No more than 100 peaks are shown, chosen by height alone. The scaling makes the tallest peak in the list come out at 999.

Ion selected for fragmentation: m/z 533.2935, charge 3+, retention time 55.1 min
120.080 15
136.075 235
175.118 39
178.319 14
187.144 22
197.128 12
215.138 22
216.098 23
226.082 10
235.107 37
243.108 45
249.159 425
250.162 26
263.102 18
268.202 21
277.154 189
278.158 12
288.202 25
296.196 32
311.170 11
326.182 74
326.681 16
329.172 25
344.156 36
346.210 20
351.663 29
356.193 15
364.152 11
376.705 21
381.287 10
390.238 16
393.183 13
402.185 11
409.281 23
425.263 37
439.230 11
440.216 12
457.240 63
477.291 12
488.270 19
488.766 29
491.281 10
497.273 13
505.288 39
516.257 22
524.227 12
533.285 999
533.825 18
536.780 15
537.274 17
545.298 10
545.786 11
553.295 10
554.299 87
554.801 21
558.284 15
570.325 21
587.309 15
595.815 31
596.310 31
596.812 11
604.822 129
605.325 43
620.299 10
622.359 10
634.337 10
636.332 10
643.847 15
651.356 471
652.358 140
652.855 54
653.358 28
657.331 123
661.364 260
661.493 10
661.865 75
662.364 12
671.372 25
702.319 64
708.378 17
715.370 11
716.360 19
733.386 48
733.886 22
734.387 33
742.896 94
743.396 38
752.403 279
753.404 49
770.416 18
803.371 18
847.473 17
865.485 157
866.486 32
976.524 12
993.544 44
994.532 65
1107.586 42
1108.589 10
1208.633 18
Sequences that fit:
1. LYLTNQLTPEHIR, probability 0.99
Mods: none
Monoisotopic mass: 1596.8624 Da
Error: -2.3 ppm
Bonds covered: 12 of 12
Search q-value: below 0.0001
Residues the ladder does not order: none
Peak annotations: 136.08 immonium Y | 175.12 y1 | 187.14 LT-28 internal | 197.13 LT-18 internal | 215.14 LT internal | 216.10 TN internal | 243.11 NQ internal | 249.16 a2 | 250.16 a2+i | 277.15 b2 | 278.16 b2+i | 288.20 y2 | 326.18 y5(2+) | 326.68 y5(2+)+i | 344.16 TNQ internal | 356.19 NQL internal | 376.71 y6(2+) | 390.24 b3 | 425.26 y3 | 457.24 LTNQ internal | 488.27 y8-18(2+) | 488.77 y8-17(2+) | 491.28 b4 | 497.27 y8(2+) | 537.27 y4-17 | 545.30 y9-18(2+) | 545.79 y9-17(2+) | 554.30 y4 | 595.82 y10-18(2+) | 604.82 y10(2+) | 605.33 y10(2+)+i | 651.36 y5 | 652.36 y5+i | 653.36 y5+2i | 661.36 y11(2+) | 661.87 y11(2+)+i | 662.36 y11(2+)+2i | 715.37 b6-18 | 716.36 b6-17 | 733.39 b6 | 734.39 b6+i | 742.90 y12(2+) | 743.40 y12(2+)+i | 752.40 y6 | 753.40 y6+i | 847.47 y7-18 | 865.49 y7 | 866.49 y7+i | 976.52 y8-17 | 993.54 y8 | 1107.59 y9 | 1108.59 y9+i | 1208.63 y10

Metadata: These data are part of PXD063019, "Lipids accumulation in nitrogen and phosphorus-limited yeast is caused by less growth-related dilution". Species listed for the study: Yarrowia lipolytica and Rhodotorula toruloides. Sample details: strain: IFO0880; material: cells; method: label-free data-dependent acquisition, Orbitrap Fusion Lumos. The proteins underwent trypsin digestion. Method used for fragmentation: HCD.